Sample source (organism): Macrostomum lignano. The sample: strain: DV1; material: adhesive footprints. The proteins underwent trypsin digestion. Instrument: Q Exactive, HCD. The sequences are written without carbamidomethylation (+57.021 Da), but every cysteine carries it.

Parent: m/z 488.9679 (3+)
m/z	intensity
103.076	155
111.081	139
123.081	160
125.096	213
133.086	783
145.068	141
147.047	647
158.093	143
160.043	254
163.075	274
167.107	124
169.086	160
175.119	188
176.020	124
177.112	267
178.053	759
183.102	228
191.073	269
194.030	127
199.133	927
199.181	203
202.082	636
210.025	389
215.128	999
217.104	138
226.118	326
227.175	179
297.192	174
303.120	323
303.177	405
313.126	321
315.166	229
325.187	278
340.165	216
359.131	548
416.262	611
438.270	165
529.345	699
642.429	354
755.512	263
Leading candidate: SNLAPGAVLILLAGR
Confidence: confident, 99%
Mass error: -0.4 ppm | Matched intensity: 32% | Cleavages seen: 8 of 14 | Order not shown by the fragments: S1-N2, A4-V8, A13-G14
Identified fragments:
103.076	155	none
111.081	139	none
123.081	160	none
125.096	213	none
133.086	783	none
145.068	141	none
147.047	647	none
158.093	143	y1-NH3
160.043	254	none
163.075	274	none
167.107	124	none
169.086	160	none
175.119	188	y1
176.020	124	none
177.112	267	none
178.053	759	none
183.102	228	none
191.073	269	none
194.030	127	none
199.133	927	none
199.181	203	none
202.082	636	b2
210.025	389	none
215.128	999	none
217.104	138	none
226.118	326	int APG
227.175	179	none
297.192	174	none
303.120	323	none
303.177	405	y3
313.126	321	none
315.166	229	b3
325.187	278	int PGAV
340.165	216	none
359.131	548	none
416.262	611	y4
438.270	165	int PGAVL
529.345	699	y5
642.429	354	y6
755.512	263	y7